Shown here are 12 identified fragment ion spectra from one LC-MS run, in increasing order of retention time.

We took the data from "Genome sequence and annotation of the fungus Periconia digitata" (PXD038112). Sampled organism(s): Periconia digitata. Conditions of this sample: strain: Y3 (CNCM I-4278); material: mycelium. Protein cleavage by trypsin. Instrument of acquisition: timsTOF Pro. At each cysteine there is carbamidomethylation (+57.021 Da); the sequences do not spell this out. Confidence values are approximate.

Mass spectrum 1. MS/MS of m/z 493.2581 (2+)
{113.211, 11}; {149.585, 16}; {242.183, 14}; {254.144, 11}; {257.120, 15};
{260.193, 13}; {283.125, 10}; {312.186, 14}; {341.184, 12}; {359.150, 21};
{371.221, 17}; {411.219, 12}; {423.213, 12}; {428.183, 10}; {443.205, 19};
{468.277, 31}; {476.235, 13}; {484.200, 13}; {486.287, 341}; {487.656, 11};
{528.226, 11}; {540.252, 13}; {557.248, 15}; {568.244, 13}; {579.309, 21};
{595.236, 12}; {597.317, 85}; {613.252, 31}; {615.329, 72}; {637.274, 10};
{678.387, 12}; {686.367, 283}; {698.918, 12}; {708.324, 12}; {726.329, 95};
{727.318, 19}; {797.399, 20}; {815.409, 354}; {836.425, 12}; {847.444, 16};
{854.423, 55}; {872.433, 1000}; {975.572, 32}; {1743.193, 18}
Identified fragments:
m/z 260.19: y2+ +IK
m/z 486.29: y4+ +PE
m/z 615.33: y5+ +E
m/z 686.37: y6+ +A
m/z 815.41: y7+ +E
m/z 872.43: y8+ +G
m/z 726.33: b7+
m/z 242.18: y2-H2O+
m/z 371.22: y3-H2O+
m/z 468.28: y4-H2O+
m/z 597.32: y5-H2O+
m/z 797.40: y7-H2O+
m/z 854.42: y8-H2O+
m/z 708.32: b7-H2O+
Proposed sequence: LGEAEPEIK (very strong)
Mods: none
Precursor error: -11.3 ppm

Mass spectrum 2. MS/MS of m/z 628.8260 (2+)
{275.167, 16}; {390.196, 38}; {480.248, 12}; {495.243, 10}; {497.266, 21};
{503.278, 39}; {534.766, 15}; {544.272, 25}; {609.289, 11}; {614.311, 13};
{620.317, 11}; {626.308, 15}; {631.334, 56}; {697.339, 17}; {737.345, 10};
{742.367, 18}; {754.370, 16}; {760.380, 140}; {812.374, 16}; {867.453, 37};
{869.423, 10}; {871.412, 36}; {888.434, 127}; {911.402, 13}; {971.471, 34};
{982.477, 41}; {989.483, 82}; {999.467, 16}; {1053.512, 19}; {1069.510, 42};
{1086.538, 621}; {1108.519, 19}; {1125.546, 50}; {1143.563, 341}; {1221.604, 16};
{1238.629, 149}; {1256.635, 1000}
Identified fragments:
m/z 275.17: y3+ +AGK
m/z 390.20: y4+ +D
m/z 503.28: y5+ +I
m/z 631.33: y6+ +Q
m/z 760.38: y7+ +E
m/z 888.43: y8+ +Q
m/z 989.48: y9+ +T
m/z 495.24: y9++
m/z 1086.54: y10+ +P
m/z 1143.56: y11+ +G
m/z 497.27: b5+
m/z 626.31: b6+ +E
m/z 754.37: b7+ +Q
m/z 867.45: b8+ +I
m/z 982.48: b9+ +D
m/z 1053.51: b10+ +A
m/z 614.31: y6-NH3+
m/z 742.37: y7-H2O+
m/z 871.41: y8-NH3+
m/z 971.47: y9-H2O+
m/z 1069.51: y10-NH3+
m/z 534.77: y10-H2O++
m/z 1125.55: y11-H2O+
m/z 480.25: b5-NH3+
m/z 609.29: b6-NH3+
m/z 737.35: b7-NH3+
m/z 620.32: p-NH3++
m/z 1256.64: p+
Proposed sequence: LGPTQEQIDAGK (very strong)
Mods: none
Precursor error: -2.7 ppm

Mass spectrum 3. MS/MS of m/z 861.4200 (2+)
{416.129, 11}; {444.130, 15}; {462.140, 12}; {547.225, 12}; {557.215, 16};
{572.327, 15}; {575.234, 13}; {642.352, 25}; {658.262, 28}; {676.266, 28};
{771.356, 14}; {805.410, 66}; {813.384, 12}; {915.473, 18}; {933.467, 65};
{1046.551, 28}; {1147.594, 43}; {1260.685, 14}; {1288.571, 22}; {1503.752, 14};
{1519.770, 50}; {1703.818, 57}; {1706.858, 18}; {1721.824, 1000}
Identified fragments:
m/z 642.35: y6+
m/z 805.41: y7+ +Y
m/z 933.47: y8+ +Q
m/z 1046.55: y9+ +I
m/z 1147.59: y10+ +T
m/z 1260.69: y11+ +I
m/z 1519.77: y14+ +SGD
m/z 462.14: b5+
m/z 575.23: b6+ +I
m/z 676.27: b7+ +T
m/z 1288.57: b12+
m/z 915.47: y8-H2O+
m/z 444.13: b5-H2O+
m/z 557.22: b6-H2O+
m/z 658.26: b7-H2O+
m/z 771.36: b8-H2O+
m/z 1721.82: p+
Proposed sequence: SDSGDITIQYAHTVSK (very strong)
Mods: none
Precursor error: -0.8 ppm

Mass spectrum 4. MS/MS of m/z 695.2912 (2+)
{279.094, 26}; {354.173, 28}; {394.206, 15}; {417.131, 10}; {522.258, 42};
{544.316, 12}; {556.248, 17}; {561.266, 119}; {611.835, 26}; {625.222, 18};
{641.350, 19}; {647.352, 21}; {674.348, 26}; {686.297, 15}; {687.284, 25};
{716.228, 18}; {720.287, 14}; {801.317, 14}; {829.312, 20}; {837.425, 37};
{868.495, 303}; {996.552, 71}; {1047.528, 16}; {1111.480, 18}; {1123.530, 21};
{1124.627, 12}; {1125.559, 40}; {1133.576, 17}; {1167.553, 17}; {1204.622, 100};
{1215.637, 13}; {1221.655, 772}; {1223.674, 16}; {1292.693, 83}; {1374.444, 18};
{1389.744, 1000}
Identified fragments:
m/z 561.27: y5+
m/z 674.35: y6+ +I
m/z 1111.48: y9+ +NCY
m/z 556.25: y9++
m/z 279.09: b2+ +YD
m/z 716.23: b5+ +NCY
m/z 829.31: b6+ +I
m/z 801.32: a6+
Proposed sequence: YDNCYIPGEMK (strong)
Mods: only the fixed ones
Precursor error: -4.5 ppm

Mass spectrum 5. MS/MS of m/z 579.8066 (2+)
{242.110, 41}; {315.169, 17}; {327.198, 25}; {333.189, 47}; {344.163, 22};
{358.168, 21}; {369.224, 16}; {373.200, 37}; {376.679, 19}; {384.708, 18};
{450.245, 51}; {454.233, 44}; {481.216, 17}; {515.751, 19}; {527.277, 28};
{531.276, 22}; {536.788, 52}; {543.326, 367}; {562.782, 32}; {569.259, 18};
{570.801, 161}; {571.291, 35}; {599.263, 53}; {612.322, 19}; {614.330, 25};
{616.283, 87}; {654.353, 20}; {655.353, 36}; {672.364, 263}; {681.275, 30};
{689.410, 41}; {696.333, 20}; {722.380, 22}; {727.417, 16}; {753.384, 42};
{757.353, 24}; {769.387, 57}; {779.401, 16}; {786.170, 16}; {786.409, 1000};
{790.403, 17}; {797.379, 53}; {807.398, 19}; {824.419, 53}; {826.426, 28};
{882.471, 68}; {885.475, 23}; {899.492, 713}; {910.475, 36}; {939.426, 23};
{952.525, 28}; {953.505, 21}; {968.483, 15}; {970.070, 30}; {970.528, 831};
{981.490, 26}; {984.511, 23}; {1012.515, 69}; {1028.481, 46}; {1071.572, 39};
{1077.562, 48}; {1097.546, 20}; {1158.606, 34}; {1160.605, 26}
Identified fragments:
m/z 333.19: y2+ +WK
m/z 543.33: y4+ +PL
m/z 672.36: y5+ +E
m/z 786.41: y6+ +N
m/z 899.49: y7+ +L
m/z 450.25: y7++
m/z 970.53: y8+ +A
m/z 1071.57: y9+ +T
m/z 373.20: b4+
m/z 616.28: b6+ +NE
m/z 826.43: b8+ +PL
m/z 1012.52: b9+ +W
m/z 654.35: y5-H2O+
m/z 769.39: y6-NH3+
m/z 384.71: y6-H2O++
m/z 882.47: y7-NH3+
m/z 952.53: y8-H2O+
m/z 953.51: y8-NH3+
m/z 527.28: y9-H2O++
m/z 242.11: b3-H2O+
m/z 599.26: b6-NH3+
m/z 984.51: a9+
m/z 570.80: p-H2O++
m/z 571.29: p-NH3++
m/z 1158.61: p+
Proposed sequence: STALNEPLWK (very strong)
Mods: none
Precursor error: -8.1 ppm

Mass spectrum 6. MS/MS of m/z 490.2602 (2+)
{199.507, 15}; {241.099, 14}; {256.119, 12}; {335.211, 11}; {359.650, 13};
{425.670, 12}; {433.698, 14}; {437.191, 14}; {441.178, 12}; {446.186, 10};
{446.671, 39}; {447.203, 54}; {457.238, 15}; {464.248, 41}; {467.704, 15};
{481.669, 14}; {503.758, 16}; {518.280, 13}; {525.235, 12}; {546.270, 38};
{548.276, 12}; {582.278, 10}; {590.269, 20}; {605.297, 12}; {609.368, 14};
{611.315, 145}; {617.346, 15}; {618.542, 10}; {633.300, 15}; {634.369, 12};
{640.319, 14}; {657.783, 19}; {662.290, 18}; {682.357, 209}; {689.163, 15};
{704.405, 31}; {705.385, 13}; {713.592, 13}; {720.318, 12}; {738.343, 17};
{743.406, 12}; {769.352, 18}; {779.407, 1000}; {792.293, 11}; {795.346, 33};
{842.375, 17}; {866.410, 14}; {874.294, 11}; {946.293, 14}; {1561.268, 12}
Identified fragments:
m/z 464.25: y4+
m/z 611.32: y5+ +F
m/z 682.36: y6+ +A
m/z 779.41: y7+ +P
m/z 447.20: int. PAFM
Proposed sequence: SLPAFMVSK (strong)
Mods: none
Precursor error: -15.3 ppm

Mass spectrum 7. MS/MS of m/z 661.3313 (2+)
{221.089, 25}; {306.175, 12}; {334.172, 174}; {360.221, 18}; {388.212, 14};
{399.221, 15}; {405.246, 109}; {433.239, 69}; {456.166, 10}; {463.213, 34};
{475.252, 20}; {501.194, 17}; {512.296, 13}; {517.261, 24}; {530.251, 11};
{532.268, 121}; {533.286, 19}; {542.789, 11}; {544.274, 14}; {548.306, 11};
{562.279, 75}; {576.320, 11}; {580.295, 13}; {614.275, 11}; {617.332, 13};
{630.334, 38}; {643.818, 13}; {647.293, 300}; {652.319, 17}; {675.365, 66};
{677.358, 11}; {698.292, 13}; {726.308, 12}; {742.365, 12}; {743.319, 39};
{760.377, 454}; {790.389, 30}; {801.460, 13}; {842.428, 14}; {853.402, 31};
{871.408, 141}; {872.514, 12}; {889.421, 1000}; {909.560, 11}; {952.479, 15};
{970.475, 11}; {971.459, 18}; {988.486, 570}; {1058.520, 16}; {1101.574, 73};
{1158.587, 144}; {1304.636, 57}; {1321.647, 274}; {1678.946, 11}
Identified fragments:
m/z 360.22: y3+ +NVK
m/z 475.25: y4+ +D
m/z 532.27: y5+ +G
m/z 647.29: y6+ +D
m/z 760.38: y7+ +L
m/z 889.42: y8+ +E
m/z 988.49: y9+ +V
m/z 1101.57: y10+ +L
m/z 1158.59: y11+ +G
m/z 221.09: b2+ +YG
m/z 334.17: b3+ +L
m/z 433.24: b4+ +V
m/z 562.28: b5+ +E
m/z 675.37: b6+ +L
m/z 790.39: b7+ +D
m/z 742.37: y7-H2O+
m/z 871.41: y8-H2O+
m/z 970.48: y9-H2O+
m/z 971.46: y9-NH3+
m/z 544.27: b5-H2O+
m/z 306.18: a3+
m/z 405.25: a4+
m/z 652.32: p-H2O++
m/z 1321.65: p+
m/z 399.22: int. GLVE
Proposed sequence: YGLVELDGDNVK (very strong)
Mods: none
Precursor error: -6.1 ppm

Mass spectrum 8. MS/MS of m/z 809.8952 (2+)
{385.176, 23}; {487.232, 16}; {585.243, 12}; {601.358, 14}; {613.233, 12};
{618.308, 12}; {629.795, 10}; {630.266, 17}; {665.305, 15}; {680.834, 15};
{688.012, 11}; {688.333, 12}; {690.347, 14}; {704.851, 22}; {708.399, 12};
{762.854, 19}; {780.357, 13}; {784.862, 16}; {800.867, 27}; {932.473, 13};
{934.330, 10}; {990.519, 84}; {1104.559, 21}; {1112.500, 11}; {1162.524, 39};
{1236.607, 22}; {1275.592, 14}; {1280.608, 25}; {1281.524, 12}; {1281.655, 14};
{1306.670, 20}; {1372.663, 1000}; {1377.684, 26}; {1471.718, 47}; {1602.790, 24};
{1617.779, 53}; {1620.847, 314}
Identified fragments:
m/z 601.36: y6+
m/z 932.47: y9+ +SED
m/z 1162.52: y11+ +DD
m/z 1275.59: y12+ +L
m/z 1372.66: y13+ +P
m/z 1471.72: y14+ +V
m/z 629.80: y12-NH3++
Proposed sequence: FVPLDDSEDAVVANK (strong)
Mods: none
Precursor error: -7.9 ppm
Further peaks fit a co-eluting peptide: NQAAMNPANTVFDVK, 2+, precursor 810.39. Ions: b6+ 630.27, y9+ 990.52, y10+ 1104.56, y13+ 1377.68

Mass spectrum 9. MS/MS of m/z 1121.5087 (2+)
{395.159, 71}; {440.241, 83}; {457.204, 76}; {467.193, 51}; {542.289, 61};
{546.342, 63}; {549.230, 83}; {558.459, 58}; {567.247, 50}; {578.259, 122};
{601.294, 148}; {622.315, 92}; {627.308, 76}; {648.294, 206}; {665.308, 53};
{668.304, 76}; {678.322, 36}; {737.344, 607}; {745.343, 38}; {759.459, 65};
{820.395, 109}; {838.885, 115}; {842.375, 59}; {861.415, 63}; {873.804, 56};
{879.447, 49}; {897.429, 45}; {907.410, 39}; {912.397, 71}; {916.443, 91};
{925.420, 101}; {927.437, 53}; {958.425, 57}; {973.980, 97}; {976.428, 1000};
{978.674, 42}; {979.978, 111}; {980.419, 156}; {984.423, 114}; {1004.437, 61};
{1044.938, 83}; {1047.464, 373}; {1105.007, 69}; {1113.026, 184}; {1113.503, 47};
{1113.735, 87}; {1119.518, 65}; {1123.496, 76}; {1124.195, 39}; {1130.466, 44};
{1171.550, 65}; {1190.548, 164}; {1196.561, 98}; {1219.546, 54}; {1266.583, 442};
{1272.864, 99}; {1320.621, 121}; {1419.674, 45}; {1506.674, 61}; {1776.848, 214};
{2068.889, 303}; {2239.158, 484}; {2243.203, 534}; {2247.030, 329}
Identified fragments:
m/z 578.26: y6+
m/z 976.43: y10+
m/z 1047.46: y11+ +A
m/z 1776.85: y19+
m/z 395.16: b4+
m/z 567.25: b6+ +AT
m/z 737.34: b8+ +VA
m/z 925.42: b10+ +ST
m/z 1266.58: b14+
m/z 958.43: y10-H2O+
m/z 1171.55: y13-H2O+
m/z 549.23: b6-H2O+
m/z 648.29: b7-H2O+
m/z 907.41: b10-H2O+
m/z 897.43: a10+
m/z 1113.03: p-NH3++
Proposed sequence: [Gln->pyro-Glu]-QADPATVASTQAAAPVDSGDGMAK (strong)
Mods: cyclisation to pyroglutamate on the N-terminus
Precursor error: -8.5 ppm

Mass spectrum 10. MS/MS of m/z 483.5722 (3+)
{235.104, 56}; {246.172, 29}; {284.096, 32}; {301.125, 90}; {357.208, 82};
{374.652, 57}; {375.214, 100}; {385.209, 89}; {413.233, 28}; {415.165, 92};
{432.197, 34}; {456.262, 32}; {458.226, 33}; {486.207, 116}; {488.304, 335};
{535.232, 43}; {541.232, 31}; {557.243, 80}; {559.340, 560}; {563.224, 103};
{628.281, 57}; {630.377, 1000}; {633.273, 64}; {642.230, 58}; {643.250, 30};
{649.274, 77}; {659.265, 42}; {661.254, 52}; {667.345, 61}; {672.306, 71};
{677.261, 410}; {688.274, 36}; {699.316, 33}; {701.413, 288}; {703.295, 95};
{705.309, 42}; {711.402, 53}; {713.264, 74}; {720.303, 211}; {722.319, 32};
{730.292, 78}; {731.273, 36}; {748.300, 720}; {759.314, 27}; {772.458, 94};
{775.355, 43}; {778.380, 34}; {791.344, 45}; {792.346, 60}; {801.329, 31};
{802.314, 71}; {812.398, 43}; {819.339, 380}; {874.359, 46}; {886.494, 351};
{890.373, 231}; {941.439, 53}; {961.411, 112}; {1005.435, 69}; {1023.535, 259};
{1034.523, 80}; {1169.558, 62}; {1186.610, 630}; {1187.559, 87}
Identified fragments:
m/z 488.30: y4+
m/z 559.34: y5+ +A
m/z 630.38: y6+ +A
m/z 701.41: y7+ +A
m/z 772.46: y8+ +A
m/z 886.49: y9+ +N
m/z 1186.61: y11+ +YH
m/z 667.35: y12++ +F
m/z 563.22: b4+
m/z 677.26: b5+ +N
m/z 748.30: b6+ +A
m/z 374.65: b6++
m/z 819.34: b7+ +A
m/z 890.37: b8+ +A
m/z 961.41: b9+ +A
m/z 357.21: y3-H2O+
m/z 730.29: b6-H2O+
m/z 731.27: b6-NH3+
m/z 801.33: b7-H2O+
m/z 802.31: b7-NH3+
m/z 235.10: a2+
m/z 720.30: a6+
m/z 791.34: a7+
m/z 301.13: int. YH
m/z 486.21: int. YHNA
Proposed sequence: DFYHNAAAALEVK (very strong)
Mods: none
Precursor error: -10.2 ppm

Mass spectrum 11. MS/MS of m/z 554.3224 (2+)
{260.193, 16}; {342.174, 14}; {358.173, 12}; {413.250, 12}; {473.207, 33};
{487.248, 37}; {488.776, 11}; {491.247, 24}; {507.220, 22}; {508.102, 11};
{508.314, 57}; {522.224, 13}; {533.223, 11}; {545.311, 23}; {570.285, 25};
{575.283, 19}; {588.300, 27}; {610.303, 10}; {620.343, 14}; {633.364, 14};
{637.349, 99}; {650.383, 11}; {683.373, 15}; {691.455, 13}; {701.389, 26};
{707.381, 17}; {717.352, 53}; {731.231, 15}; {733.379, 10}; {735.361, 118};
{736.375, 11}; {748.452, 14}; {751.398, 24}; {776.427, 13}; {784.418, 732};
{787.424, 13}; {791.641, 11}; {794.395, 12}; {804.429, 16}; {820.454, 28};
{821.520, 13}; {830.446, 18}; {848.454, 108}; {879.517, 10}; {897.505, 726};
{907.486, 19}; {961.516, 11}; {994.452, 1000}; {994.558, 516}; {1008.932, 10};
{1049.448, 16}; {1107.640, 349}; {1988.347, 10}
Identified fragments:
m/z 260.19: y2+ +IK
m/z 508.31: y4+ +TF
m/z 637.35: y5+ +E
m/z 784.42: y6+ +F
m/z 897.51: y7+ +L
m/z 994.56: y8+ +P
m/z 701.39: b6+
m/z 848.45: b7+ +F
m/z 488.78: y8-H2O++
m/z 683.37: b6-H2O+
m/z 830.45: b7-H2O+
m/z 820.45: a7+
m/z 545.31: p-H2O++
m/z 1107.64: p+
m/z 491.25: int. LFET
m/z 588.30: int. PLFET
Proposed sequence: IPLFETFIK (very strong)
Mods: none
Precursor error: -6.6 ppm

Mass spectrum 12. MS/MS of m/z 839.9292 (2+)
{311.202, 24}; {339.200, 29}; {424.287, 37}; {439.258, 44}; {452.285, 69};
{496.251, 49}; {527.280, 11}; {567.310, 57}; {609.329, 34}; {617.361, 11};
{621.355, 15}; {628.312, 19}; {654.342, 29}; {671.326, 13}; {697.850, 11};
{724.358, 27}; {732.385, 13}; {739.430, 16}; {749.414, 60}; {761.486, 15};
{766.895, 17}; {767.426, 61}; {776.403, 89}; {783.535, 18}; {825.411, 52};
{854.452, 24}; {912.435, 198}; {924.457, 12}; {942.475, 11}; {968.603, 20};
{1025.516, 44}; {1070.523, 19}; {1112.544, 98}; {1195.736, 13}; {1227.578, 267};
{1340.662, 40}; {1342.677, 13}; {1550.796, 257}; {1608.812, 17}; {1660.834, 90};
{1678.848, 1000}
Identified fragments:
m/z 496.25: y4+
m/z 609.33: y5+ +L
m/z 724.36: y6+ +D
m/z 825.41: y7+ +T
m/z 912.44: y8+ +S
m/z 1025.52: y9+ +I
m/z 1112.54: y10+ +S
m/z 1227.58: y11+ +D
m/z 1340.66: y12+ +I
m/z 1550.80: y14+ +PL
m/z 339.20: b4+
m/z 452.29: b5+ +I
m/z 567.31: b6+ +D
m/z 654.34: b7+ +S
m/z 767.43: b8+ +I
m/z 854.45: b9+ +S
m/z 1070.52: b11+ +TD
m/z 766.90: y14-H2O++
m/z 749.41: b8-H2O+
m/z 424.29: a5+
m/z 739.43: a8+
m/z 1678.85: p+
Proposed sequence: AGPLIDSISTDLSSFR (very strong)
Mods: none
Precursor error: -8.0 ppm